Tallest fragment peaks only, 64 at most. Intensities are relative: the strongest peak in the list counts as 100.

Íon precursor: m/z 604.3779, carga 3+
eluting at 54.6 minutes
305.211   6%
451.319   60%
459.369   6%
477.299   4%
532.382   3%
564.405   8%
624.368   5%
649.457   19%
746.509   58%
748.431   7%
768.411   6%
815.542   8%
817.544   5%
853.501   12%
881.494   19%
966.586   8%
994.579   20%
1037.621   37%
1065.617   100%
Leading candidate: GQNALRQILAPVVK[TMTpro] (probable, 90%)
Formula: C75[13C]7H144N22[15N]2O21
Precursor mass error: +0.3 ppm
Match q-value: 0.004
Protein match: Ras GTPase-activating-like protein IQGAP1 (IQGAP1, P46940)
Taxon: Homo sapiens
Measured neutral mass: 1810.112 Da
Order taken from the database: G1-Q7
Labelled peaks:
305.211   6% whole tag
451.319   60% y1
459.369   6% none
477.299   4% none
532.382   3% none
564.405   8% none
624.368   5% none
649.457   19% y3
746.509   58% y4
748.431   7% none
768.411   6% b7
815.542   8% none
817.544   5% y5
853.501   12% a8
881.494   19% b8
966.586   8% a9
994.579   20% b9
1037.621   37% a10
1065.617   100% b10

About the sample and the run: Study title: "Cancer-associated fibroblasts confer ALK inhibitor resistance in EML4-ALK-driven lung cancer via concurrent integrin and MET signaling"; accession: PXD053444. Sample source (organism): Homo sapiens. Digestion enzyme: trypsin. Which instrument? Q Exactive.